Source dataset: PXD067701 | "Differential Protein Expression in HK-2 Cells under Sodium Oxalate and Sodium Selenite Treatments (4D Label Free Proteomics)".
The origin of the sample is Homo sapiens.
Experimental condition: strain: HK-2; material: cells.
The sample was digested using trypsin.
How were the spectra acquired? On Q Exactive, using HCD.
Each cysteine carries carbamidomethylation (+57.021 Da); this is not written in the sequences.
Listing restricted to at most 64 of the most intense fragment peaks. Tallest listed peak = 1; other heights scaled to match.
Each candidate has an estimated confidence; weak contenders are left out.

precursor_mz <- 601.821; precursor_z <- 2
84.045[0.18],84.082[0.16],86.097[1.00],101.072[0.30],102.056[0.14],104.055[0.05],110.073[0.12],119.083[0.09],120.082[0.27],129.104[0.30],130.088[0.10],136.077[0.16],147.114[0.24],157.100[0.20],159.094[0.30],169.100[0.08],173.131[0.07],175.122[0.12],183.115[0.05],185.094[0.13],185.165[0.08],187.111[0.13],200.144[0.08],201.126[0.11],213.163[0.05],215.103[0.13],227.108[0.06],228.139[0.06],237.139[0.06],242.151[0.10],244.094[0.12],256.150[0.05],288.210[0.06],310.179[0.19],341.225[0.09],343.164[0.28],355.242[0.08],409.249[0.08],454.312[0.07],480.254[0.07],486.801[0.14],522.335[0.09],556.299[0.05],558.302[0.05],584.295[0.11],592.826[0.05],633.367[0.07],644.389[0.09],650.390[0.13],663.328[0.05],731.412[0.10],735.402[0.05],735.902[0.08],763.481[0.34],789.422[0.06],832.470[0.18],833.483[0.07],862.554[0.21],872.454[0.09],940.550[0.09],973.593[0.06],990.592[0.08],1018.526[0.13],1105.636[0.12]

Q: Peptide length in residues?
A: It contains 10 residues.

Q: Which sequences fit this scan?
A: SPWTSPTWLK
Probability correct: 99%
Other candidates: nothing close

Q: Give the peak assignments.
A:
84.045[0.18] [unassigned],84.082[0.16] [K-NH3 immonium],86.097[1.00] [L/I immonium],101.072[0.30] [unassigned],102.056[0.14] [unassigned],104.055[0.05] [unassigned],110.073[0.12] [unassigned],119.083[0.09] [unassigned],120.082[0.27] [unassigned],129.104[0.30] [y1-H2O],130.088[0.10] [y1-NH3],136.077[0.16] [unassigned],147.114[0.24] [y1],157.100[0.20] [a2],159.094[0.30] [W immonium],169.100[0.08] [unassigned],173.131[0.07] [unassigned],175.122[0.12] [unassigned],183.115[0.05] [unassigned],185.094[0.13] [b2],185.165[0.08] [unassigned],187.111[0.13] [unassigned],200.144[0.08] [unassigned],201.126[0.11] [unassigned],213.163[0.05] [unassigned],215.103[0.13] [unassigned],227.108[0.06] [unassigned],228.139[0.06] [unassigned],237.139[0.06] [unassigned],242.151[0.10] [unassigned],244.094[0.12] [unassigned],256.150[0.05] [unassigned],288.210[0.06] [unassigned],310.179[0.19] [unassigned],341.225[0.09] [unassigned],343.164[0.28] [unassigned],355.242[0.08] [unassigned],409.249[0.08] [unassigned],454.312[0.07] [unassigned],480.254[0.07] [unassigned],486.801[0.14] [unassigned],522.335[0.09] [unassigned],556.299[0.05] [unassigned],558.302[0.05] [y9^2],584.295[0.11] [unassigned],592.826[0.05] [p-H2O^2],633.367[0.07] [unassigned],644.389[0.09] [y5],650.390[0.13] [unassigned],663.328[0.05] [unassigned],731.412[0.10] [y6],735.402[0.05] [unassigned],735.902[0.08] [unassigned],763.481[0.34] [unassigned],789.422[0.06] [unassigned],832.470[0.18] [y7],833.483[0.07] [unassigned],862.554[0.21] [unassigned],872.454[0.09] [unassigned],940.550[0.09] [unassigned],973.593[0.06] [unassigned],990.592[0.08] [unassigned],1018.526[0.13] [y8],1105.636[0.12] [unassigned]

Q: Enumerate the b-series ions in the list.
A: b2.

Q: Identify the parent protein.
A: Lysosomal acid glucosylceramidase (GBA1, P04062), residues 216 to 225.

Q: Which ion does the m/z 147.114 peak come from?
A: The signal at m/z 147.114 corresponds to y1, namely the last residue (K), charge 1+.

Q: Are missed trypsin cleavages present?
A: No missed sites.